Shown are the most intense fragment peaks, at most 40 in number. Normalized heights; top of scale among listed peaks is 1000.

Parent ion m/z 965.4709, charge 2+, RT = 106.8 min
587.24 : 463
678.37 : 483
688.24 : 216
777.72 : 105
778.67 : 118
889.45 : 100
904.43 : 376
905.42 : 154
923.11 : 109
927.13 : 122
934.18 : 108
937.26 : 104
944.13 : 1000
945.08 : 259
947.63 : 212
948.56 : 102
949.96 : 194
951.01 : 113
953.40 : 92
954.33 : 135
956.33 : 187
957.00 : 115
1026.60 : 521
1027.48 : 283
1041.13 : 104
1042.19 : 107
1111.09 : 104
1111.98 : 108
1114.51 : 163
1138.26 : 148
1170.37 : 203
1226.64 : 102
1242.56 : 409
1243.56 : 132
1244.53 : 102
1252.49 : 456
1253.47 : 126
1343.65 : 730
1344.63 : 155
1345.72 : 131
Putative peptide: [+229.1629]-YWVPEPLQTPGC[+125.0477]AD (high, 90%)
Mods: a TMT 6/10/11-plex tag on the N-terminus and N-ethylmaleimide on C12; Formula: C86[13C]4H129N18[15N]O26S; Monoisotopic mass: 1928.9181 Da; Bond coverage: 5 of 13; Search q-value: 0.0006; Protein's organism: Mus musculus; Measured neutral mass: 1928.927 Da; Residues whose order the peaks leave open: Y1-V3, P4-E5, P6-L7, P10-D14
Marked peaks:
587.24 : 463 (y5)
678.37 : 483 (b3)
688.24 : 216 (y6)
777.72 : 105 (?)
778.67 : 118 (?)
889.45 : 100 (?)
904.43 : 376 (b5)
905.42 : 154 (b5 iso1)
923.11 : 109 (?)
927.13 : 122 (?)
934.18 : 108 (?)
937.26 : 104 (?)
944.13 : 1000 (?)
945.08 : 259 (?)
947.63 : 212 (?)
948.56 : 102 (?)
949.96 : 194 (?)
951.01 : 113 (?)
953.40 : 92 (?)
954.33 : 135 (?)
956.33 : 187 (precursor-18^2)
957.00 : 115 (?)
1026.60 : 521 (y9)
1027.48 : 283 (y9 iso1)
1041.13 : 104 (?)
1042.19 : 107 (?)
1111.09 : 104 (?)
1111.98 : 108 (?)
1114.51 : 163 (b7)
1138.26 : 148 (?)
1170.37 : 203 (?)
1226.64 : 102 (?)
1242.56 : 409 (b8)
1243.56 : 132 (b8 iso1)
1244.53 : 102 (?)
1252.49 : 456 (y11)
1253.47 : 126 (y11 iso1)
1343.65 : 730 (b9)
1344.63 : 155 (b9 iso1)
1345.72 : 131 (?)

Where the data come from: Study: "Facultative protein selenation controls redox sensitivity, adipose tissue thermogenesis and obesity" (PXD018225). The sample analysed here came from Mus musculus. Tissue homogenized with TCEP and iodoacetamide or NEM alkylation, LysC/trypsin digestion, C18 SPE; nanoLC C18 180 min gradient, data-dependent MS/MS on Orbitrap (Fusion/Velos), some experiments with TMT SPS-MS3 quantitation. The proteins underwent trypsin digestion. These are CID spectra acquired on LTQ Orbitrap Velos. Expect fragment mass errors of up to 0.5 m/z.